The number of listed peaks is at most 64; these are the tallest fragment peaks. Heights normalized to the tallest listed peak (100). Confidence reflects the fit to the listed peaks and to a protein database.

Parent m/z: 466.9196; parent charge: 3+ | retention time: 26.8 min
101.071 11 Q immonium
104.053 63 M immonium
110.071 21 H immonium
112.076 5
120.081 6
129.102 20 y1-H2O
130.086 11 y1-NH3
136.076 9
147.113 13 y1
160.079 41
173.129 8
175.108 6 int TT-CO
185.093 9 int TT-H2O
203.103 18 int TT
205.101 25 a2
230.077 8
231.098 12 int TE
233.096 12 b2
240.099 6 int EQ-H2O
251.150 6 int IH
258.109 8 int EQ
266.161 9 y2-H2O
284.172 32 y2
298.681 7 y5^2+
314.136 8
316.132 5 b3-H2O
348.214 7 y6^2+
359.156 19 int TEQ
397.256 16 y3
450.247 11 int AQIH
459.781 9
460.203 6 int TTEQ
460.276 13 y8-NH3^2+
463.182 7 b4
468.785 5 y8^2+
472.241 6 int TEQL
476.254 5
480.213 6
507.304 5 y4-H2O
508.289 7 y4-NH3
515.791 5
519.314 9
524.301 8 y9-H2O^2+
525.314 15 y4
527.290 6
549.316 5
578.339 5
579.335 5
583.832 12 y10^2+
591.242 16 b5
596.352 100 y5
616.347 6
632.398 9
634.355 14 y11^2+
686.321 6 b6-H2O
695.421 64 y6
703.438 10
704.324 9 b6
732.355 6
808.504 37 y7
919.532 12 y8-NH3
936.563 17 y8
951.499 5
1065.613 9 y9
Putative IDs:
* MTTEQLVAQIHK (confident)
Modified residues: none
Monoisotopic mass: 1397.7337 Da
Bond coverage: 11 of 11
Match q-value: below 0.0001
Protein match: Orotidine 5'-phosphate decarboxylase (pyrF, F0RI96)
Location: 1-12
Residues whose order the peaks leave open: none

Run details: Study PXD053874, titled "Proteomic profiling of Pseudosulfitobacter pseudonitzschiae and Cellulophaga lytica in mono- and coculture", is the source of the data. Species listed for the study: Cellulophaga lytica and Pseudosulfitobacter pseudonitzschiae. Recorded for this sample: material: cells from agar colonies; medium: RMAR agar (1.2% agar). Digestion protease: trypsin. The instrument was Orbitrap Exploris 480, and the fragmentation method was HCD.